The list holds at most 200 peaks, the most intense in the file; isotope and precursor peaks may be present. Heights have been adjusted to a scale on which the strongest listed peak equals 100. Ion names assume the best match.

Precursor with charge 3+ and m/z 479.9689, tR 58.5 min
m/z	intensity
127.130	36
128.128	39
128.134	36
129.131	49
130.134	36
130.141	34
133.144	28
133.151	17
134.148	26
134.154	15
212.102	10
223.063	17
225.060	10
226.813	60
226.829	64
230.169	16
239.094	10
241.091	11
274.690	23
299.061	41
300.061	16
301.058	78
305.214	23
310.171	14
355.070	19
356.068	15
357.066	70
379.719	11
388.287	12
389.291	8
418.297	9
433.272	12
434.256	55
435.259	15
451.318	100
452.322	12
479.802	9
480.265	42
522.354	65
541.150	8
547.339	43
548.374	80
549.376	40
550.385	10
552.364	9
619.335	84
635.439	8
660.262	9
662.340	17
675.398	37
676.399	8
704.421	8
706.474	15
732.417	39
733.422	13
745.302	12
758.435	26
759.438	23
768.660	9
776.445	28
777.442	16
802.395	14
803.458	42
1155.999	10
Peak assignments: 451.318: y1, 522.354: y2, 635.439: y3, 706.474: y4, 434.256: b1, 619.335: b3, 732.417: b4, 803.458: b5, 704.421: a4, 305.214: whole tag, 127.130: tag reporter, 128.128: tag reporter, 128.134: tag reporter, 129.131: tag reporter, 130.134: tag reporter, 130.141: tag reporter, 133.144: tag reporter, 133.151: tag reporter, 134.148: tag reporter, 134.154: tag reporter, 435.259: b1 M+1, 452.322: y1 M+1, 733.422: b4 M+1
Proposed peptide: [+304.2071]-EQGLALAK[+304.2071] (0.99)
Chemical formula: C52[13C]14H114N12[15N]4O18
Precursor error: +0.0 ppm
Share of listed intensity explained: 45%
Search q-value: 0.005

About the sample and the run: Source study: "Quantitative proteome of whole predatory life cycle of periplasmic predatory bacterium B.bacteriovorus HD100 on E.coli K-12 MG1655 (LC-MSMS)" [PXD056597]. organism=Bdellovibrio bacteriovorus HD100. Sample conditions: strain: HD100 and K-12 MG1655; material: cell pellet; genotype: wild type; medium: Ca/HEPES buffer. Enzyme: trypsin. The instrument was Orbitrap Fusion Lumos.